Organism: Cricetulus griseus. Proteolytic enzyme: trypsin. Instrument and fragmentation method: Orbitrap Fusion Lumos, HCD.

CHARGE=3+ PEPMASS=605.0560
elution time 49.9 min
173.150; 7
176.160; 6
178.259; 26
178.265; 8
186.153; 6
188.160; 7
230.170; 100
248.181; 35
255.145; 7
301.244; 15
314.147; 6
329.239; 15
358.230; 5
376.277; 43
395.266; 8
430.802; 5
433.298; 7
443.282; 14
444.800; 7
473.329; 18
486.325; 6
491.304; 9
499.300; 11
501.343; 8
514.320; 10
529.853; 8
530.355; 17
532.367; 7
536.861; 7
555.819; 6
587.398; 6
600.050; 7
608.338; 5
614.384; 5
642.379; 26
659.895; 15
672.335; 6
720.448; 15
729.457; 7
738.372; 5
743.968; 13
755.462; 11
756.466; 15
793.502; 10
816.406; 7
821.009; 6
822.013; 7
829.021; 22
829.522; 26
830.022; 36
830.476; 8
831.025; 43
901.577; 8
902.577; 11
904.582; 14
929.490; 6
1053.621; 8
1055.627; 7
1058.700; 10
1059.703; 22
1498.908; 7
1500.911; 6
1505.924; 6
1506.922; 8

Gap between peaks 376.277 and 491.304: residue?
It works out to 115.027, which fits aspartate (D) (residue mass 115.027).

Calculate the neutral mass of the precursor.
M = (m/z − 1.00728) × 3 = 1812.146 Da.

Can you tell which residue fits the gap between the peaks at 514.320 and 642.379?
The match is glutamine (Q): gap 128.059, residue mass 128.059.

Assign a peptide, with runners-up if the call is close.
#1 [+229.1629]-VNAQLPLK[+229.1629]DK[+229.1629] (secure, 99%)

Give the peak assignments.
* 376.277 = y1
* 491.304 = y2
* 1058.700 = y5
* 529.853 = y5++
* 329.239 = b1
* 443.282 = b2
* 514.320 = b3
* 642.379 = b4
* 755.462 = b5
* 301.244 = a1
* 486.325 = a3
* 614.384 = a4
* 230.170 = tag ion

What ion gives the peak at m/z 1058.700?
The signal at m/z 1058.700 is annotated y5: the last 5 residues (PLKDK), charge 1+.

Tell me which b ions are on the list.
b1, b2, b3, b4 and b5.

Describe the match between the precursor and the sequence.
The error is +1.1 ppm, given a calculated m/z of 605.0553.

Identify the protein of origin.
Dephospho-CoA kinase domain-containing protein (Dcakd, G3HLM0), residues 159 to 168.